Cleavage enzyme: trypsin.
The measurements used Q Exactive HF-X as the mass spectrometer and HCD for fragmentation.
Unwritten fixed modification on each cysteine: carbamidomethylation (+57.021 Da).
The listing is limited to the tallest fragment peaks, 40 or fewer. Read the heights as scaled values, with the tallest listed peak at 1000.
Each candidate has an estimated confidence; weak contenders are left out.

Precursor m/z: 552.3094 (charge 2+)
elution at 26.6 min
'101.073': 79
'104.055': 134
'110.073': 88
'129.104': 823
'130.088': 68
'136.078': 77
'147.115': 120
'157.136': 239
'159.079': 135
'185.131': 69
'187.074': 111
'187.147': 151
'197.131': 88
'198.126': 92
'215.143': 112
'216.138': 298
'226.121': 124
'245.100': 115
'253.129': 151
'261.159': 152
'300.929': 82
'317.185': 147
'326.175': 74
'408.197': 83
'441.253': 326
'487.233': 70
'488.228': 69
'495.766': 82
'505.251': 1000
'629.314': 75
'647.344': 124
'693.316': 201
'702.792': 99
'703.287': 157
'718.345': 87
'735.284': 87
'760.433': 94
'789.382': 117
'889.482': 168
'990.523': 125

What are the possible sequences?
* ITEIDEAKGK (prob. 0.99)

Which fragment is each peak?
y1-H2O at 129.104; y1-NH3 at 130.088; y1 at 147.115; a2 at 187.147; b2-H2O at 197.131; b2 at 215.143; b3-H2O at 326.175; y9²⁺ at 495.766; y6 at 647.344; y7 at 760.433; y8 at 889.482; y9 at 990.523